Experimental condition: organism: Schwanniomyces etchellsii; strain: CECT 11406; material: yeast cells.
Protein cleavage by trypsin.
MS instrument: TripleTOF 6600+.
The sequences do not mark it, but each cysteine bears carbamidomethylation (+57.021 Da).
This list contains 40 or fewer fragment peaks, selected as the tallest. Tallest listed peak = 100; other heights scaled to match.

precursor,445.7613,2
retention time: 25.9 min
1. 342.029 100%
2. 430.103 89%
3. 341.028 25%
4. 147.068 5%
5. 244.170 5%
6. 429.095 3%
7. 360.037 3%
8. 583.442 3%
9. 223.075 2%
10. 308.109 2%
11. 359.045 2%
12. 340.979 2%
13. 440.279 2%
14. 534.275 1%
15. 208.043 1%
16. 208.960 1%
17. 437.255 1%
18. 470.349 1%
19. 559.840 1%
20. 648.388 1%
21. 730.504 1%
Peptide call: CFLLLPK
Match confidence: 90%
Formula: C43H71N9O9S
Theoretical neutral mass: 889.5095 Da
Precursor error: -1.7 ppm
Share of listed intensity explained: 4%
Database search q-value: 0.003
Observed mass: 889.508 Da
Explained peaks:
1. 342.029 100% <unassigned>
2. 430.103 89% <unassigned>
3. 341.028 25% <unassigned>
4. 147.068 5% <unassigned>
5. 244.170 5% <y2>
6. 429.095 3% <unassigned>
7. 360.037 3% <unassigned>
8. 583.442 3% <unassigned>
9. 223.075 2% <unassigned>
10. 308.109 2% <b2>
11. 359.045 2% <unassigned>
12. 340.979 2% <unassigned>
13. 440.279 2% <unassigned>
14. 534.275 1% <b4>
15. 208.043 1% <unassigned>
16. 208.960 1% <unassigned>
17. 437.255 1% <p-NH3²⁺>
18. 470.349 1% <unassigned>
19. 559.840 1% <unassigned>
20. 648.388 1% <unassigned>
21. 730.504 1% <unassigned>